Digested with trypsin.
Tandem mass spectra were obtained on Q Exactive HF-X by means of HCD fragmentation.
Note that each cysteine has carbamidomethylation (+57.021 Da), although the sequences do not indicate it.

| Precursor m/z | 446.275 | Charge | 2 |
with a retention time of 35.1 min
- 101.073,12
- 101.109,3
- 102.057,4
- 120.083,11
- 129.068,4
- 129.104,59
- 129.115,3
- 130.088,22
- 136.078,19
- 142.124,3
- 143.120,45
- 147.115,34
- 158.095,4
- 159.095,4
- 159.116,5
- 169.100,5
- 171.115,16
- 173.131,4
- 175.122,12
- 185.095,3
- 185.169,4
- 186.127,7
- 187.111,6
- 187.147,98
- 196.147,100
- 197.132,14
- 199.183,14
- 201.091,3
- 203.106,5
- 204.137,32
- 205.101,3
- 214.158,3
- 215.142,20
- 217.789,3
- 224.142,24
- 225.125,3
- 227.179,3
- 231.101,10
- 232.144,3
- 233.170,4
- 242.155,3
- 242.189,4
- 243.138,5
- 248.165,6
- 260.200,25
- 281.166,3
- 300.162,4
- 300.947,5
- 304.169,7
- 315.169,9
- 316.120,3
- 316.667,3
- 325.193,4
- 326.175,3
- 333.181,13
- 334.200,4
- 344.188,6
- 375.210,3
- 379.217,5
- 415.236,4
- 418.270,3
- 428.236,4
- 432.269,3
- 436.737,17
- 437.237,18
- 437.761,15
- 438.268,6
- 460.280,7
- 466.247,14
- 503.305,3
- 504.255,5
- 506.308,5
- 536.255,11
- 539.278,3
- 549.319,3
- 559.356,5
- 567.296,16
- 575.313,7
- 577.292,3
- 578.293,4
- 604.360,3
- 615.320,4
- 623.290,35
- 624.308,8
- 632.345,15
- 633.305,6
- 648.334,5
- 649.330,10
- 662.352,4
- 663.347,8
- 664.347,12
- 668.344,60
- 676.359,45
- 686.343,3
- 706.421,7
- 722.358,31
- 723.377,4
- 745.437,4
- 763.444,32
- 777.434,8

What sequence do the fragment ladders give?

Precursor at m/z 446.275 and 2+, hence neutral mass 890.535 Da.

y series, reading in from the C-terminus, initial value water plus a proton (19.018):
y1 147.115: +128.097 = K
y2 260.200: +113.085 = L/I
y4 460.280: +200.080 = tentatively A + E, order unknown
y5 559.356: +99.076 = V
y6 706.421: +147.065 = F
y7 763.444: +57.023 = G
Taking the last y ion from MH+ leaves 128.10 = K

The b ions, taken from the N-terminus, build up from a proton (1.007):
b2 186.127: +185.120 = tentatively G + K, order unknown
b4 432.269: +246.142 = tentatively F + V, order unknown
b5 503.305: +71.036 = A
b6 632.345: +129.040 = E
b7 745.437: +113.092 = L/I
Subtracting water and the last b ion from MH+: 128.10 = K

The matched sequence, KGFVAELK, has a theoretical mass of 890.523 Da. Telling L from I takes more than these masses.

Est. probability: 0.99
Explained peaks:
* 101.109 = a1+
* 102.057 = imm(E)
* 120.083 = imm(F)
* 129.104 = y1-H2O+
* 130.088 = y1-NH3+
* 147.115 = y1+
* 169.100 = b2-NH3+
* 186.127 = b2+
* 242.189 = y2-H2O+
* 260.200 = y2+
* 415.236 = b4-NH3+
* 432.269 = b4+
* 437.761 = p-NH3++
* 460.280 = y4+
* 503.305 = b5+
* 559.356 = y5+
* 615.320 = b6-NH3+
* 632.345 = b6+
* 706.421 = y6+
* 745.437 = b7+
* 763.444 = y7+